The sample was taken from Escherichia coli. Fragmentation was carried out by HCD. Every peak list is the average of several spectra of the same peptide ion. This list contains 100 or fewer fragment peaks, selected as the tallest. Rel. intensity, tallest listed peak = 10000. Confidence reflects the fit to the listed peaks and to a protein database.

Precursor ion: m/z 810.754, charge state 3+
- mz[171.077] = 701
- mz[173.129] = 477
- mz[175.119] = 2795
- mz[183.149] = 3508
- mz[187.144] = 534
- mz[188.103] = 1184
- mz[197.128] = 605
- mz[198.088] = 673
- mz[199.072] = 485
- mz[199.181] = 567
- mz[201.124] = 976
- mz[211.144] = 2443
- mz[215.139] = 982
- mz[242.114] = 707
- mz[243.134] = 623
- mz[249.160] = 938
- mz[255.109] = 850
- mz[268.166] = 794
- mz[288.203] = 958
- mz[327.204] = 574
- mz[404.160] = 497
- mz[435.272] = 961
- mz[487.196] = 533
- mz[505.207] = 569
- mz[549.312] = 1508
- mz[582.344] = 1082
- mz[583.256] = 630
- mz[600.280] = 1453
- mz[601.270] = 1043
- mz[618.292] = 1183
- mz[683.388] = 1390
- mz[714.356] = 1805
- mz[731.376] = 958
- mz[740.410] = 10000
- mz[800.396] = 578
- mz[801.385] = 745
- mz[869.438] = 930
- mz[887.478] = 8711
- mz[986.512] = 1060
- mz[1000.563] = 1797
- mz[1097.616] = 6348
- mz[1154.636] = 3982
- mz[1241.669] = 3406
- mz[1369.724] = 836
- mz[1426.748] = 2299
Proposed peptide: NTGMTLLSSVGGASGPLFGTFFIR
Assignment confidence: very strong
Also possible: none
Formula: C110H172N28O32S | Explained intensity: 92% | Backbone bonds with an ion: 17 of 23 | Order not shown by the fragments: N1-M4, S8-V10, G12-A13
Labelled peaks: 173.13 = internal-LS-CO, 175.12 = y(1), 183.15 = internal-PL-CO, 187.14 = internal-TL-CO, 188.10 = a(2), 197.13 = internal-TL-H2O, 198.09 = b(2)-H2O, 199.07 = b(2)-NH3, 201.12 = internal-LS, 211.14 = internal-PL, 215.14 = internal-TL, 242.11 = internal-SGP, 255.11 = b(3)-H2O, 268.17 = internal-GPL, 288.20 = y(2), 404.16 = b(4), 435.27 = y(3), 487.20 = b(5)-H2O, 505.21 = b(5), 549.31 = y(9)^2, 582.34 = y(4), 600.28 = b(6)-H2O, 601.27 = b(6)-NH3, 618.29 = b(6), 683.39 = y(5), 714.36 = b(7)-NH3, 731.38 = b(7), 740.41 = y(6), 800.40 = b(8)-H2O, 801.39 = b(8)-NH3, 887.48 = y(7), 1000.56 = y(8), 1097.62 = y(9), 1154.64 = y(10), 1241.67 = y(11), 1369.72 = y(13), 1426.75 = y(14)